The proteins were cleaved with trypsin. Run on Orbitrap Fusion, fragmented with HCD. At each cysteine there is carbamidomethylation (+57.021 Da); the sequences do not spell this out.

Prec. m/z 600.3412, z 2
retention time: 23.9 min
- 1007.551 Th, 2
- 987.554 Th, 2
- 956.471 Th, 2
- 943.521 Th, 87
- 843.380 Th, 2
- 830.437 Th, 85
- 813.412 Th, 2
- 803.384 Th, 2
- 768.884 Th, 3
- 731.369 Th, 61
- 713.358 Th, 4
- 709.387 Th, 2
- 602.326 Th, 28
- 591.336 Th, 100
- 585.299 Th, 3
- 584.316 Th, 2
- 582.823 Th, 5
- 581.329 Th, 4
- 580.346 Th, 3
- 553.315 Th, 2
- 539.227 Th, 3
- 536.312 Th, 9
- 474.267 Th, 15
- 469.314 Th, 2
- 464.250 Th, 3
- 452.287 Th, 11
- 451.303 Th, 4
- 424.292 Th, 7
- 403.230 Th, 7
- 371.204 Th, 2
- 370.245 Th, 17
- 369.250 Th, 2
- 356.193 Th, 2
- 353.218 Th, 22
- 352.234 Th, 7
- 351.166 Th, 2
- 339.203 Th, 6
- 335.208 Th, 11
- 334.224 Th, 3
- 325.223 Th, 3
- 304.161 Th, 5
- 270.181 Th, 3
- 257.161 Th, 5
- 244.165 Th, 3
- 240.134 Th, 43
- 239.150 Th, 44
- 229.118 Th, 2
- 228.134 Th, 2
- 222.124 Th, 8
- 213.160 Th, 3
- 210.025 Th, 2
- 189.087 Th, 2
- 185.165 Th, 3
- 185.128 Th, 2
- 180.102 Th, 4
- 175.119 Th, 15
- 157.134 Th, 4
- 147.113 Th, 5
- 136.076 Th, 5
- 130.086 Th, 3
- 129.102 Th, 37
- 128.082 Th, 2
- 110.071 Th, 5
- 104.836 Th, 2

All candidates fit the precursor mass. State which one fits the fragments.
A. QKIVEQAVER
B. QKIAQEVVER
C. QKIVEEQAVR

The answer is QKIVEQAVER, option A.

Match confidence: 99%
Assigned peaks:
ion	m/z
y1	175.119
y2	304.161
y3	403.230
y4	474.267
y5	602.326
y6	731.369
y7	830.437
y8	943.521
y9 2+	536.312
b2	257.161
b3	370.245
b4	469.314
y5-H2O	584.316
y5-NH3	585.299
y6-H2O	713.358
y7-NH3	813.412
b2-H2O	239.150
b2-NH3	240.134
b3-H2O	352.234
b3-NH3	353.218
b4-H2O	451.303
b4-NH3	452.287
b5-H2O	580.346
b5-NH3	581.329
b6-NH3	709.387
b9-H2O	1007.551
parent-H2O 2+	591.336
internal IV-CO	185.165
internal IV	213.160
internal VE	229.118